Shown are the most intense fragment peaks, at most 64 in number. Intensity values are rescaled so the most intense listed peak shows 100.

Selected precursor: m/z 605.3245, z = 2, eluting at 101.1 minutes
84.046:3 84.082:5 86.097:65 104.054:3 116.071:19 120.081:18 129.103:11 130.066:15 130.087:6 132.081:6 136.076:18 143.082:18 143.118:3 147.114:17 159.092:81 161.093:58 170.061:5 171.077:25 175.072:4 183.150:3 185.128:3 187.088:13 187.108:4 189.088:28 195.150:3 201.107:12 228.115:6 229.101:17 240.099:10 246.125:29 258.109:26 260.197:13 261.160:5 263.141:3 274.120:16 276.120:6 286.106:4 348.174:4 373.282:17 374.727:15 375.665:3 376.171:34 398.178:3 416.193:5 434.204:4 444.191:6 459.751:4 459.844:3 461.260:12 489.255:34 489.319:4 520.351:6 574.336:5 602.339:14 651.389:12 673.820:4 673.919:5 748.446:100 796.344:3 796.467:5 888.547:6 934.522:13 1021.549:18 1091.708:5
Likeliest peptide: TSSWPMFLLK (very strong, 99%)
Theoretical neutral mass: 1208.6264 Da; Precursor error: +6.7 ppm; Bonds covered: 8 of 9; From protein: Sex comb on midleg-like protein 2 (SCML2, Q9UQR0); Order not shown by the fragments: T1-S2
Annotated peaks: 84.08 [imm K-17], 86.10 [imm L/I], 104.05 [imm M], 120.08 [imm F], 129.10 [y1-18], 130.09 [y1-17], 147.11 [y1], 159.09 [imm W], 161.09 [a2], 171.08 [b2-18], 175.07 [int SS], 189.09 [b2], 201.11 [int PM-28], 229.10 [int PM], 246.13 [int SW-28], 258.11 [b3-18], 260.20 [y2], 261.16 [int FL], 274.12 [int SW], 276.12 [b3], 373.28 [y3], 374.73 [y6^2], 376.17 [int PMF], 444.19 [b4-18], 489.26 [int PMFL], 520.35 [y4], 602.34 [int PMFLL], 651.39 [y5], 748.45 [y6], 934.52 [y7], 1021.55 [y8]

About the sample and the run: This sample is of Homo sapiens origin. Experimental condition: material: cultured cells; fraction: HILIC fraction 06. Frag. method: HCD.